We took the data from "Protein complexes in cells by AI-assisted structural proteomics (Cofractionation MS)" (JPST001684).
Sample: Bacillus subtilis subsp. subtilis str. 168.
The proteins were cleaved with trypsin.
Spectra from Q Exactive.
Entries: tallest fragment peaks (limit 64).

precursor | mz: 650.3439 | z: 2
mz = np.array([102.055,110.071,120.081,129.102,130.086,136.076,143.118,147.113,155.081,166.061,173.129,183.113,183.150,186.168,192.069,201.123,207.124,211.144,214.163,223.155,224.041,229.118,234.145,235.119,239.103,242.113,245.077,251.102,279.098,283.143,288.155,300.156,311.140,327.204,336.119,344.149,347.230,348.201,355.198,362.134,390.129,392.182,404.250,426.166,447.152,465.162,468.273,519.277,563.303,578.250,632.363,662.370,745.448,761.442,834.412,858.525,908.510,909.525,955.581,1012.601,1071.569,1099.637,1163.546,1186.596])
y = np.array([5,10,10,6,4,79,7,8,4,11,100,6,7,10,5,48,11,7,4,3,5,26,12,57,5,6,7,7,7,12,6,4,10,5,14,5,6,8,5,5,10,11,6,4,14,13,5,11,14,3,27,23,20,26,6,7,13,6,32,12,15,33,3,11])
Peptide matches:
- IDYFVVSESLK, secure, 98%
Share of listed intensity explained: 35%
Bond coverage: 8 of 10
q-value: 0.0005
Protein match: Exodeoxyribonuclease (exoA, P37454)
Taxon: Bacillus subtilis
Precursor neutral mass: 1298.673 Da
Residues the ladder does not order: S7-E8, S9-L10
Fragment ions: 147.113 y1 +K; 347.230 y3 +SL; 563.303 y5 +SE; 662.370 y6 +V; 761.442 y7 +V; 908.510 y8 +F; 1071.569 y9 +Y; 1186.596 y10 +D; 229.118 b2 +ID; 392.182 b3 +Y; 129.102 y1-H2O; 130.086 y1-NH3; 201.123 a2; 426.166 internal DYF; 102.055 immonium E; 120.081 immonium F; 136.076 immonium Y